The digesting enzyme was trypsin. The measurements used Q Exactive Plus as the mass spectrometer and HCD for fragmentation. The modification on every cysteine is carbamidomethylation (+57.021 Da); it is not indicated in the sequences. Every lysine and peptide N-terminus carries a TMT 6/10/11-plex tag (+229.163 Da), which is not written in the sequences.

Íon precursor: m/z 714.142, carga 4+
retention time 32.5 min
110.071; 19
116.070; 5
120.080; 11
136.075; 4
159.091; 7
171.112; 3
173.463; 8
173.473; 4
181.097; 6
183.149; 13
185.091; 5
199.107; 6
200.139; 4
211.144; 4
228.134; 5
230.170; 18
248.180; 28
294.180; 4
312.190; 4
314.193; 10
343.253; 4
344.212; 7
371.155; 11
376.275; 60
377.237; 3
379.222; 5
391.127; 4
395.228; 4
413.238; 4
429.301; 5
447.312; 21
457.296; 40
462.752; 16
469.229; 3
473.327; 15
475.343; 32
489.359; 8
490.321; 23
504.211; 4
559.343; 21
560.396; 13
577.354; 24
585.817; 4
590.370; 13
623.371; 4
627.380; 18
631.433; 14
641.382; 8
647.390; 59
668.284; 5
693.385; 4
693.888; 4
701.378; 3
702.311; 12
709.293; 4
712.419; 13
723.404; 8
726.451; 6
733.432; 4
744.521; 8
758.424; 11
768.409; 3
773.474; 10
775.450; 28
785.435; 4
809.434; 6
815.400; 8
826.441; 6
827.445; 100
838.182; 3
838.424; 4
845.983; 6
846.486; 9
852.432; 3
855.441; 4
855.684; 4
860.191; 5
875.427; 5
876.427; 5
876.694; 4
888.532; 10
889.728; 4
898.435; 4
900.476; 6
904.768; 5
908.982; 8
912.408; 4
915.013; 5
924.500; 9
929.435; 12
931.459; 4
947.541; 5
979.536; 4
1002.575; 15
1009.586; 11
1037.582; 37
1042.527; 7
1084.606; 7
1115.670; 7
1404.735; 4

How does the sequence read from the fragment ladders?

The uncharged mass of the precursor at m/z 714.142 (4+) is 2852.539 Da.

Series: y; read from: C-terminus; start: water plus a proton (19.018):
y1 376.275: +357.257 = K(+229.16)
y2 475.343: +99.068 = V
y3 590.370: +115.027 = D
y4 647.390: +57.020 = G
y5 775.450: +128.060 = Q
y6 888.532: +113.082 = L/I
y7 1002.575: +114.043 = N
y8 1115.670: +113.095 = L/I
y10 1404.735: +289.065 = a gap that fits C(+57.02) + E (order open)
Interval from the last y ion to the full peptide (MH+): 1448.81 = unidentified residues

b ions: N-terminus first, starting mass one proton (1.007):
b1 344.212: +343.205 = N with the terminal +229.16
b2 457.296: +113.084 = L/I
b4 641.382: +184.086 = a gap that fits P + S (order open)
b5 712.419: +71.037 = A
b6 827.445: +115.026 = D
b7 924.500: +97.055 = P
b8 1037.582: +113.082 = L/I

From b 1037.582, y 1404.735 and the neutral mass: 412.24 = unidentified residues

These steps get as far as NL<184.086>ADPL<412.24><289.065>LNLQGDVK, leaving the gaps open. Each L may be isoleucine.

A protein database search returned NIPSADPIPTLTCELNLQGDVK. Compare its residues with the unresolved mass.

184.086 = PS (calculated 184.085)
412.24 = PTLT (calculated 412.232)
289.065 = C(cam)E (calculated 289.073)
Peptide mass: 2852.536 Da (calculated).

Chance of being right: 99%
Interpreted peaks: 171.112 -> PT-CO internal, 181.097 -> PT-H2O internal, 183.149 -> IP-CO internal, 185.091 -> PS internal, 199.107 -> PT internal, 200.139 -> LN-CO internal, 211.144 -> IP internal, 228.134 -> LN internal, 230.170 -> tag ion, 294.180 -> IPT-H2O internal, 312.190 -> IPT internal, 344.212 -> b(1), 371.155 -> PSAD internal, 376.275 -> y(1), 379.222 -> y(5)-H2O 2+, 391.127 -> TCE internal, 413.238 -> PTLT internal, 429.301 -> a(2), 457.296 -> b(2), 475.343 -> y(2), 504.211 -> LTCE internal, 590.370 -> y(3), 623.371 -> b(4)-H2O, 641.382 -> b(4), 647.390 -> y(4), 702.311 -> PTLTCE internal, 712.419 -> b(5), 758.424 -> y(5)-NH3, 775.450 -> y(5), 809.434 -> b(6)-H2O, 827.445 -> b(6), 888.532 -> y(6), 900.476 -> y(14)-NH3 2+, 908.982 -> y(14) 2+, 924.500 -> b(7), 1002.575 -> y(7), 1009.586 -> a(8), 1037.582 -> b(8), 1115.670 -> y(8), 1404.735 -> y(10)